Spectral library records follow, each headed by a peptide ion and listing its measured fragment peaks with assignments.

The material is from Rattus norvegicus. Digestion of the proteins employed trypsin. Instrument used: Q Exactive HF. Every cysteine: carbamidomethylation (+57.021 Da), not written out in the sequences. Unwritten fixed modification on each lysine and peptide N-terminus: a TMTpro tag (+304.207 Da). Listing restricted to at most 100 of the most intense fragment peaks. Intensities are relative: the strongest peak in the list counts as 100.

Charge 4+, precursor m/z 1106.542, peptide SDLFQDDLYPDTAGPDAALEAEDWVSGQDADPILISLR
120.081	29	imm. F
136.076	25	imm. Y
138.055	25	?
144.066	4	?
159.092	22	imm. W
168.065	8	?
173.129	3	?
175.119	10	y1
183.149	5	internal PI-CO
186.076	7	?
204.087	24	?
211.144	4	internal PI
213.087	6	internal PD
230.170	2	?
244.093	4	internal QD
270.108	5	internal GPD
274.092	8	?
276.134	6	internal FQ
284.124	3	internal PDA
288.203	4	y2
296.125	10	internal PDT-H2O
305.215	3	cleaved tag
314.135	8	internal PDT
324.228	3	internal PIL
341.145	5	internal AGPD
348.257	18	?
355.161	3	internal PDAA
359.120	15	internal QDD
366.139	7	?
367.161	4	?
375.235	36	y3
385.172	3	internal PDTA
391.161	3	internal FQD
392.247	5	b1
412.182	4	?
442.193	3	internal PDTAG
446.233	3	?
451.320	8	?
483.221	3	?
488.319	13	y4
489.160	3	?
505.758	3	?
506.188	5	internal FQDD
507.274	13	b2
601.403	16	y5
619.355	3	?
620.357	58	b3
634.250	3	?
636.262	4	?
654.272	6	?
707.296	4	?
725.305	6	?
739.434	3	a4
766.424	3	?
767.426	67	b4
778.336	5	?
796.348	10	?
811.540	100	y7
854.388	3	?
881.514	3	?
891.419	3	?
895.484	23	b5
909.430	7	?
912.396	4	?
926.568	15	y8
959.411	2	?
969.415	5	?
997.603	21	y9
1008.456	5	?
1008.571	3	?
1010.509	12	b6
1020.464	2	?
1038.474	7	?
1065.591	6	?
1091.571	9	?
1108.507	5	b7-NH3
1112.633	20	y10
1125.538	94	b7
1178.595	7	?
1210.632	6	a8
1238.626	54	b8
1240.688	5	y11
1297.712	27	y12
1309.644	4	?
1351.725	4	?
1353.580	14	?
1366.658	22	?
1373.692	10	a9
1384.745	58	y13
1401.686	65	b9
1465.724	9	?
1483.813	17	y14
1539.667	2	?
1578.818	5	?
1669.888	7	y15
1784.915	4	y16
1913.957	3	y17
1984.984	3	y18
2098.051	5	?
3022.460	7	y29
Reliability: 99%

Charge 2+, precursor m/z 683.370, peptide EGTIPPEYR
110.071	11	?
112.087	2	imm. R-NH3
115.087	2	?
120.081	2	?
136.076	3	imm. Y
138.055	6	?
158.092	3	y1-NH3
175.119	20	y1
175.156	1	?
195.113	1	?
204.086	2	?
207.643	2	?
221.640	2	?
227.103	2	?
230.170	8	?
232.177	3	?
233.180	6	?
246.156	1	?
283.119	6	?
305.214	9	cleaved tag
311.114	2	?
321.155	3	y2-NH3
323.225	10	?
324.155	4	internal PPE
338.182	28	y2
348.256	4	?
376.288	1	?
383.215	14	?
388.288	2	?
396.203	17	?
404.282	3	?
406.262	3	a1
424.197	2	?
434.257	7	b1
440.283	2	?
442.273	4	?
451.319	7	?
459.223	2	?
487.218	2	internal PPEY
491.279	2	b2
493.220	2	?
504.245	3	?
505.228	2	?
547.250	2	y4-NH3
548.301	2	?
549.284	2	?
564.277	2	y4
564.331	2	a3
564.405	2	?
570.329	3	?
574.315	2	b3-H2O
592.326	17	b3
601.298	10	?
608.336	1	?
629.327	2	?
632.392	3	?
634.337	1	?
644.304	22	y5-NH3
655.419	1	?
661.330	21	y5
677.415	6	a4
687.401	4	b4-H2O
690.410	2	?
705.410	26	b4
774.414	3	y6
799.480	2	?
803.492	2	?
885.454	4	?
898.427	4	?
916.580	2	?
932.482	18	y8
993.614	3	?
1028.557	4	b7
1059.648	2	?
1061.526	2	?
1063.426	2	?
1106.701	4	?
1133.561	4	?
1136.569	4	?
1140.568	7	?
1144.581	10	?
1160.578	2	?
1163.582	2	?
1187.574	9	?
1190.582	15	?
1204.594	90	?
1205.751	13	?
1208.608	94	?
1208.761	17	?
1219.782	2	?
1233.597	7	?
1236.606	5	?
1301.706	10	?
1328.786	2	?
1347.726	3	?
1365.733	100	p
1365.886	21	?
1664.855	3	?
1885.925	9	?
1889.934	15	?
Reliability: 99%

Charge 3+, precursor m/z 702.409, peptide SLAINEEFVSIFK
110.071	1	?
120.081	60	imm. F
136.076	3	?
169.097	2	internal VS-H2O
173.128	5	internal SI-CO
175.119	2	?
183.149	2	?
187.108	2	internal VS
201.123	2	internal SI
207.113	3	?
216.098	3	internal NE-CO
219.149	5	internal FV-CO
226.082	6	internal NE-H2O
228.134	6	internal IN
230.170	5	?
231.098	2	internal EE-CO
231.112	2	?
232.177	2	?
233.180	4	?
241.082	3	internal EE-H2O
244.093	20	internal NE
247.144	2	internal FV
249.123	3	internal EF-CO
259.092	9	internal EE
277.118	3	internal EF
305.214	6	cleaved tag
316.165	10	internal FVS-H2O
334.176	2	internal FVS
340.149	2	?
348.257	2	?
355.124	3	internal NEE-H2O
356.109	4	?
357.176	3	internal INE
373.135	11	internal NEE
376.253	2	?
388.288	3	?
392.246	7	b1
418.298	5	?
441.198	2	?
450.317	1	?
451.320	41	y1
469.192	2	?
477.336	1	a2
486.219	2	internal INEE
487.319	2	b2-H2O
489.335	2	?
490.339	2	?
504.277	2	?
505.330	14	b2
522.288	2	?
548.374	3	a3
564.404	2	?
565.367	10	?
575.362	2	?
576.367	83	b3
597.386	2	?
598.388	100	y2
602.419	2	?
603.423	8	?
633.318	2	?
661.385	2	?
661.456	4	a4
678.450	3	?
679.454	3	?
688.448	2	?
689.452	99	b4
711.472	17	y3
733.371	1	?
734.368	5	?
735.471	3	?
774.468	3	?
792.493	5	?
793.497	9	?
798.504	43	y4
803.494	49	b5
835.415	2	?
836.417	5	?
886.479	2	?
887.552	2	?
897.573	9	y5
904.553	2	?
906.582	2	?
915.511	7	b6-NH3
932.537	60	b6
943.508	1	?
947.450	2	?
964.459	2	?
965.461	6	?
975.602	3	?
1033.584	5	a7
1043.569	1	b7-H2O
1044.552	10	b7-NH3
1044.642	3	y6
1061.579	70	b7
1112.529	4	?
1180.652	3	a8
1191.623	2	b8-NH3
1199.560	5	?
1208.648	11	b8
1376.739	10	b10-H2O
Reliability: 99%

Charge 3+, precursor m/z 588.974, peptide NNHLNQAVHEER
110.071	100	imm. H
111.550	4	?
112.498	4	?
121.651	4	?
158.964	10	?
161.207	4	?
166.477	5	?
167.178	4	?
175.119	22	y1
183.484	4	?
215.510	4	?
227.344	7	?
230.870	4	?
234.777	4	?
267.109	5	internal HE
298.882	5	?
304.162	16	y2
308.703	4	?
313.173	10	?
323.225	9	?
327.171	7	b3-NH3(2+)
335.683	53	b3(2+)
349.480	5	?
368.792	5	?
378.228	9	?
392.225	7	b4(2+)
419.256	9	b1
433.204	6	y3
440.732	6	b5-NH3(2+)
449.247	12	b5(2+)
451.319	5	?
457.760	11	?
489.278	6	?
499.276	5	?
505.307	10	a2
513.276	16	b6(2+)
532.299	5	?
533.300	76	b2
540.282	5	b7-NH3(2+)
548.793	9	b7(2+)
553.238	8	y4-NH3
556.264	4	?
570.262	19	y4
577.543	5	?
583.297	8	p-NH3(3+)
617.309	5	?
642.364	70	a3
650.334	4	?
652.306	5	y5-NH3
669.332	10	y5
670.359	26	b3
679.315	6	?
740.366	35	y6
794.383	6	?
804.901	6	?
816.461	4	?
851.400	9	y7-NH3
868.427	25	y7
965.445	15	y8-NH3
974.892	4	?
982.470	71	y8
993.442	9	?
1095.555	25	y9
1764.909	18	p
Reliability: 99%